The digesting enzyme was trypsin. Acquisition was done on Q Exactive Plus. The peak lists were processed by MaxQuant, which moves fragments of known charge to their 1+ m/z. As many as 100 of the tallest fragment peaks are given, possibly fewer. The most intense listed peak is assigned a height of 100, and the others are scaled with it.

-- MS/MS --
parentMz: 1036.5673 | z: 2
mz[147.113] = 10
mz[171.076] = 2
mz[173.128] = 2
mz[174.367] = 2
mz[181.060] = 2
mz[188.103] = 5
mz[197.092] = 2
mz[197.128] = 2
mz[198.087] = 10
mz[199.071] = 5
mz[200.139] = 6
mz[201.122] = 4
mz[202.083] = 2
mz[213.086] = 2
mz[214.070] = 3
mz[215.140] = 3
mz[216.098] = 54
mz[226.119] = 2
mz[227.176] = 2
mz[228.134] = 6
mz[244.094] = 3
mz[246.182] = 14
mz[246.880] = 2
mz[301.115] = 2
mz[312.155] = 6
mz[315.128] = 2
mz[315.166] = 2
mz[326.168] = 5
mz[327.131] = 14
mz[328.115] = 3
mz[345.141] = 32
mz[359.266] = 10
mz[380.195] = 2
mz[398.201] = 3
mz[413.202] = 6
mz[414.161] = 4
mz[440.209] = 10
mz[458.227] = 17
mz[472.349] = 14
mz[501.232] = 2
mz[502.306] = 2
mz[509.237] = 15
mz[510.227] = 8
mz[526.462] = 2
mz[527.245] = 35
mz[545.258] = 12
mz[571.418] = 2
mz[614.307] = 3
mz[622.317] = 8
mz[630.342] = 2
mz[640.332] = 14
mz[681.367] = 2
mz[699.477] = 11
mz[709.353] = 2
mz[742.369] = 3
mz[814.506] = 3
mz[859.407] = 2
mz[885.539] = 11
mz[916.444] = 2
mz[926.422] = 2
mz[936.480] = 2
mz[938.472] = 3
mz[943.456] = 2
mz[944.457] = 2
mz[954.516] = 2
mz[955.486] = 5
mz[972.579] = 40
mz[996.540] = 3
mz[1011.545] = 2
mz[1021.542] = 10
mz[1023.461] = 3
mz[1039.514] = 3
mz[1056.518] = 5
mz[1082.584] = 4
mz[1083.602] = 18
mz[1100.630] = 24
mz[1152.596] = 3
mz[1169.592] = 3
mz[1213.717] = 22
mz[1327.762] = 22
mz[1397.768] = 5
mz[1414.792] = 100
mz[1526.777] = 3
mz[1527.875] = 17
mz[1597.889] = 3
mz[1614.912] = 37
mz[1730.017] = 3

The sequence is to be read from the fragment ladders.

A neutral mass of 2071.120 Da follows from the precursor at m/z 1036.5673 with charge 2+.

Reading the y ions from the C-terminus, with water plus a proton (19.018) as the start:
y1 147.113: +128.095 = K
y2 246.182: +99.069 = V
y3 359.266: +113.084 = L/I
y4 472.349: +113.083 = L/I
y5 571.418: +99.069 = V
y6 699.477: +128.059 = Q
y7 814.506: +115.029 = D
y8 885.539: +71.033 = A
y9 972.579: +87.040 = S
y10 1100.630: +128.051 = Q
y11 1213.717: +113.087 = L/I
y12 1327.762: +114.045 = N
y13 1414.792: +87.030 = S
y14 1527.875: +113.083 = L/I
y15 1614.912: +87.037 = S
Mass difference, last y ion to MH+: 457.22 = a stretch of undetermined residues

Take a proton (1.007) as the start and read the b series from the N-terminus:
b2 216.098: +215.091 = maybe N + T, or Q + S; order not shown
b3 345.141: +129.043 = E
b4 458.227: +113.086 = L/I
b5 545.258: +87.031 = S

Together the steps give <gap 215.091>ELSLSNLQSADQVLLVK, with each open stretch written as its mass. L = Leu or Ile.

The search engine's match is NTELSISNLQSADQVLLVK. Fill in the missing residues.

NT weighs 215.091, for the gap of 215.091.
Whole peptide: calculated 2071.116 Da, measured 2071.120.

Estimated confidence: 99%
Fragment matches: 147.113 -> y1 | 173.128 -> int(LS-CO) | 188.103 -> a2 | 198.087 -> b2-H2O | 199.071 -> b2-NH3 | 200.139 -> int(NL-CO) | 201.122 -> int(LS) | 202.083 -> int(SN) | 216.098 -> b2 | 227.176 -> int(LL) | 228.134 -> int(NL) | 244.094 -> int(DQ) | 246.182 -> y2 | 315.128 -> int(ADQ) | 315.166 -> int(ISN) | 327.131 -> b3-H2O | 328.115 -> b3-NH3 | 345.141 -> b3 | 359.266 -> y3 | 458.227 -> b4 | 472.349 -> y4 | 527.245 -> b5-H2O | 545.258 -> b5 | 571.418 -> y5 | 640.332 -> b6-H2O | 699.477 -> y6 | 814.506 -> y7 | 885.539 -> y8 | 972.579 -> y9 | 1083.602 -> y10-NH3 | 1100.630 -> y10 | 1169.592 -> b11-H2O | 1213.717 -> y11 | 1327.762 -> y12 | 1397.768 -> y13-NH3 | 1414.792 -> y13 | 1527.875 -> y14 | 1597.889 -> y15-NH3 | 1614.912 -> y15